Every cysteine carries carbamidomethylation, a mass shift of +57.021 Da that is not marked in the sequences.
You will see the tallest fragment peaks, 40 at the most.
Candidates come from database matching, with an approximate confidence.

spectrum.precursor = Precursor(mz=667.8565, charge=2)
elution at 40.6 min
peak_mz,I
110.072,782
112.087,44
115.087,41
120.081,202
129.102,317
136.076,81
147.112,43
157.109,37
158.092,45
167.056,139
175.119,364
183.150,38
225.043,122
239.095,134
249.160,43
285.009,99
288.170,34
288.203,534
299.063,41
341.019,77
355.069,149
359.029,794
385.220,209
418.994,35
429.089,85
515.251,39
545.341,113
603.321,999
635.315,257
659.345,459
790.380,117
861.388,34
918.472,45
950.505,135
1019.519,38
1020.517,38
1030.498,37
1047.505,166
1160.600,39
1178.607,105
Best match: RLDEFEKELR (99%)
Elemental formula: C58H95N17O19
Precursor mass error: -0.4 ppm
Intensity explained: 39%
Backbone bonds with an ion: 6 of 9
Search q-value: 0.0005
Source protein: Uncharacterized protein (DPMN_066041, A0A9D4BUP2)
Taxon: Dreissena polymorpha
Precursor neutral mass: 1333.698 Da
Peak annotations:
112.087: immonium R-17
120.081: immonium F
157.109: y1-18
158.092: y1-17
175.119: y1
288.203: y2
385.220: b3
515.251: b8-18(2+)
545.341: y4
659.345: prec-17(2+)
790.380: b6
918.472: b7
950.505: y7
1019.519: a8
1020.517: a8+i
1030.498: b8-17
1047.505: b8
1160.600: b9
1178.607: y9

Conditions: The biological source of the sample is Dreissena polymorpha. The digest was prepared with trypsin. Spectra were acquired on Q Exactive HF.